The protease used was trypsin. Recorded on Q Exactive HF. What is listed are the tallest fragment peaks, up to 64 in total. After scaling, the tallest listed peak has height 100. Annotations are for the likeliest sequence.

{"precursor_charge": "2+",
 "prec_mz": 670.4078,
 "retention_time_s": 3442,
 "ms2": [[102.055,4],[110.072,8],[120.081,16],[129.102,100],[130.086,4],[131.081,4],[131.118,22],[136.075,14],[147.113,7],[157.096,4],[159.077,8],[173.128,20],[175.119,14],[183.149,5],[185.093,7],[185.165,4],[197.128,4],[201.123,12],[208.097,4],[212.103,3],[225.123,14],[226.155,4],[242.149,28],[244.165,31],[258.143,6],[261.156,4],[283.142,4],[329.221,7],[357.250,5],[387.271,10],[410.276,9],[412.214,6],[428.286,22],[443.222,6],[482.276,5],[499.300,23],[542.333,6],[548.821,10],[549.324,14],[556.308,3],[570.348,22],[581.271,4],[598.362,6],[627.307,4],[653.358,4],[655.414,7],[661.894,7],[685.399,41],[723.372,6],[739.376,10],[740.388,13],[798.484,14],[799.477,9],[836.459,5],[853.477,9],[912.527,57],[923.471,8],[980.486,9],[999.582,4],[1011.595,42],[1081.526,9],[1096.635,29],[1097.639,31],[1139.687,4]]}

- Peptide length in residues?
  12 residues long.

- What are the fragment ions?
  y1	175.119
y4	499.300
y5	598.362
y6	685.399
y7	798.484
y8	912.527
y9	1011.595
y10	1139.687
y10(2+)	570.348
b2	201.123
b3	329.221
b4	428.286
b5	542.333
b6	655.414
y4-17	482.276
b4-18	410.276
a2	173.128
prec-17(2+)	661.894

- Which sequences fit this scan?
  SLKVNISVPNLR [0.99]
Further peaks fit a co-eluting peptide: IQPSLNSQLIPK, charge 2, m/z 669.39; its peaks: y1 147.113, b2 242.149, y2 244.165, y3 357.250, b6 653.358, y9 999.582, y10 1096.635